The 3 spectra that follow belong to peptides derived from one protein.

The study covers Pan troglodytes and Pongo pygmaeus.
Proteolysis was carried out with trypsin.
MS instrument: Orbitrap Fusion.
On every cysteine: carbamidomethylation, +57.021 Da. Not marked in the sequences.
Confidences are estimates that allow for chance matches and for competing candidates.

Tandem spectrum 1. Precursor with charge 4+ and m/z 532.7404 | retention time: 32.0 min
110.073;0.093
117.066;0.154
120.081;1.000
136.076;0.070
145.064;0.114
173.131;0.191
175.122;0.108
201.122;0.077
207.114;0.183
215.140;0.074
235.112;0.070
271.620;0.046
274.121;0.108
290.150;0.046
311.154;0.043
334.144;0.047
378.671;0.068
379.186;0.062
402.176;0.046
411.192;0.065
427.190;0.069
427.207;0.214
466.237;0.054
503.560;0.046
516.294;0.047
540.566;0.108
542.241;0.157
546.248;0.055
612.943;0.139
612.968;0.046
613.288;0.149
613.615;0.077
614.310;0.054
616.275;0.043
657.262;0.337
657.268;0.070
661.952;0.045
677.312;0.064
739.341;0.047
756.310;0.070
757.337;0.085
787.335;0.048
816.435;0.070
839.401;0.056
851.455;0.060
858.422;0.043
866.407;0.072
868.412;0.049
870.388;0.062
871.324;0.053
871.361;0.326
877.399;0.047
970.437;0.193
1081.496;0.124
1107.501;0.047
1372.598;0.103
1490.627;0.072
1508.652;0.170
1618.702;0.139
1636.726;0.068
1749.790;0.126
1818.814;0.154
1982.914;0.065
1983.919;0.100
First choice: GSFSIQHTYHVDVN(deam)DHDR
ID confidence: secure
Explained peaks: y1 (175.122); y2 (290.150); y3 (427.207); y4 (542.241); y4^2 (271.620); y5 (657.262); y6^2 (378.671); y7 (871.361); y8 (970.437); y9 (1107.501); y12 (1508.652); y12^3 (503.560); y13 (1636.726); y13^3 (546.248); y14 (1749.790); y15^3 (612.943); y16 (1983.919); b2 (145.064); b7^2 (379.186); b8 (858.422); b16^3 (613.615); y11-H2O^2 (677.312); y12-H2O (1490.627); y13-H2O (1618.702); y14-H2O^2 (866.407); y15-H2O (1818.814); b3-H2O (274.121); b7-H2O (739.341); a2 (117.066); int SF-CO (207.114); int SF (235.112); immonium H (110.073); immonium F (120.081); immonium Y (136.076)

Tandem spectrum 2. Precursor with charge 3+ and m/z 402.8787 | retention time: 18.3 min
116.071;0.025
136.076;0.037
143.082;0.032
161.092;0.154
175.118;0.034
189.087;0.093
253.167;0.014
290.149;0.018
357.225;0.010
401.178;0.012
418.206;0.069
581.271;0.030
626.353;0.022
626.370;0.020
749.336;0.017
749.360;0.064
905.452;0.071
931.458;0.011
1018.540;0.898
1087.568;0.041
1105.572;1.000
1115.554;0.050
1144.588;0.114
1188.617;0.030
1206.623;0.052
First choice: TSLRPAYQDR
ID confidence: secure
Explained peaks: y1 (175.118); y2 (290.149); y3 (418.206); y4 (581.271); y6 (749.360); y7 (905.452); y8 (1018.540); y9 (1105.572); b2 (189.087); b6 (626.370); y3-NH3 (401.178); y9-H2O (1087.568); a2 (161.092); prec (1206.623); int SLR (357.225); immonium Y (136.076)

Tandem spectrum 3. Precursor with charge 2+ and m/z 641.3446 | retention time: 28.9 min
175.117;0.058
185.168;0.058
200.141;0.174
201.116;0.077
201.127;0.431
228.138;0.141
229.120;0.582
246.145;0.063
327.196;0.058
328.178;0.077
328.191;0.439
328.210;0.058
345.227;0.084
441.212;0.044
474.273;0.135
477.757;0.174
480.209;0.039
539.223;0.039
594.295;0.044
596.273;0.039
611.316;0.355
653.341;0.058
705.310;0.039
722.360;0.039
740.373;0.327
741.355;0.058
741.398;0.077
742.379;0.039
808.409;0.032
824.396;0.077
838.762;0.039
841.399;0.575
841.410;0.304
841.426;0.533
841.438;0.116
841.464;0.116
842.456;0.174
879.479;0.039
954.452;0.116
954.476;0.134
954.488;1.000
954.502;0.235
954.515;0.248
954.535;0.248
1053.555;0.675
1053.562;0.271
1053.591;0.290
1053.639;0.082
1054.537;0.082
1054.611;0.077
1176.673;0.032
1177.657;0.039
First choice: N(deam)IVITEHEVAR
ID confidence: probable
Explained peaks: y1 (175.117); y3 (345.227); y4 (474.273); y5 (611.316); y6 (740.373); y7 (841.410); y8 (954.502); y8^2 (477.757); y9 (1053.562); b2 (229.120); b3 (328.191); b7 (808.409); y5-NH3 (594.295); y6-H2O (722.360); y7-NH3 (824.396); b6-H2O (653.341); a2 (201.127)

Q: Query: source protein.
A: Semenogelin-2 (SEMG2, P0C7A5, Pongo pygmaeus).

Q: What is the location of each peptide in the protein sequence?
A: GSFSIQHTYHVDVNDHDR (61-78), TSLRPAYQDR (235-244), NIVITEHEVAR (554-564).

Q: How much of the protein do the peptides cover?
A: They cover 7% of the protein, 39 of its 581 residues.